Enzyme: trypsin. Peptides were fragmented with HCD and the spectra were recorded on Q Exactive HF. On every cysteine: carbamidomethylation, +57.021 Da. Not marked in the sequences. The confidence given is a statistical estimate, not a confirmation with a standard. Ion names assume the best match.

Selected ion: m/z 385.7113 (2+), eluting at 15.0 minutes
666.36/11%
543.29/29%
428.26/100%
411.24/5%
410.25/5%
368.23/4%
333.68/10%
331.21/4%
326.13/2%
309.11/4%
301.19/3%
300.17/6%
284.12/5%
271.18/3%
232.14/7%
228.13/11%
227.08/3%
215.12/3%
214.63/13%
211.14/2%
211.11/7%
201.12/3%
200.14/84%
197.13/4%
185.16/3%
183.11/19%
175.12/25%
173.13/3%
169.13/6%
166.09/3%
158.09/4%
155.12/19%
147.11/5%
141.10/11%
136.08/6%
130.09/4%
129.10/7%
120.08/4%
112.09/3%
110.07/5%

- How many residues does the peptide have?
  7 amino acid residues.

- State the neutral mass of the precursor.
  In daltons, 769.408, from (m/z − 1.00728) × 2.

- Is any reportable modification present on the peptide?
  No, none.

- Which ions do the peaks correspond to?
  428.26 y4+ | 200.14 a2+ | 543.29 y5+ | 175.12 y1+ | 214.63 y4++ | 228.13 b2+ | 211.11 b2-NH3+ | 232.14 y2+ | 169.13 PV-CO internal | 410.25 y4-H2O+ | 411.24 y4-NH3+ | 197.13 PV internal | 331.21 y3+ | 158.09 y1-NH3+ | 112.09 immonium R-NH3 | 215.12 y2-NH3+ | 326.13 b3-NH3+

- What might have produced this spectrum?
  NIDPVGR, 0.99